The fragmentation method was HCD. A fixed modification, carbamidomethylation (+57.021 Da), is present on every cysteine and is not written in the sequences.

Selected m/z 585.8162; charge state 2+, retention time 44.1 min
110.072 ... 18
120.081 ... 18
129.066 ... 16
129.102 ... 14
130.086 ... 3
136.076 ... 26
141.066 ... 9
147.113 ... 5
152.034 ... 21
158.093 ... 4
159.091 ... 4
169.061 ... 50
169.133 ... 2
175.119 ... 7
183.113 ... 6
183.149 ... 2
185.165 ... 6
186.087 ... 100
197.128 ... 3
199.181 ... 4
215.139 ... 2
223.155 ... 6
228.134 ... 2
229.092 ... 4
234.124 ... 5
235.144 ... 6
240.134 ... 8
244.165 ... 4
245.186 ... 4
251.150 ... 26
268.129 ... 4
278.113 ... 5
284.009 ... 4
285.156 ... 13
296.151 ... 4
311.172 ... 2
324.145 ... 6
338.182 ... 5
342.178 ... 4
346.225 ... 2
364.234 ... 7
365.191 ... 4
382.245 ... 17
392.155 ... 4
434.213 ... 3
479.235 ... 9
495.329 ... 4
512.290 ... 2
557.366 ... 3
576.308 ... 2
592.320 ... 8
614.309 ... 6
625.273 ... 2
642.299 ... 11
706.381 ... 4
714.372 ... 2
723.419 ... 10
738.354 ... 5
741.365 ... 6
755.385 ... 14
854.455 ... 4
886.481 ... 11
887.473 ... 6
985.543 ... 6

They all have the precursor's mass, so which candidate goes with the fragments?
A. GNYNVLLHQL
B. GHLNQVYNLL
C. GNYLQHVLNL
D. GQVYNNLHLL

GQVYNNLHLL, option D. The number of matched b and y ions is 0 for A, 1 for B, 1 for C and 8 for D.

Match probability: 99%
Labelled peaks: y2 245.19, y3 382.25, y4 495.33, y6 723.42, y7 886.48, y8 985.54, b2 186.09, b3 285.16, y3-H2O 364.23, b2-NH3 169.06, b3-NH3 268.13, a2 158.09, internal LH-CO 223.16, internal QV 228.13, internal NN 229.09, internal LH 251.15, internal YN 278.11, internal NNL 342.18, internal NLH 365.19, internal YNN 392.16, internal NNLH 479.24, immonium H 110.07, immonium Y 136.08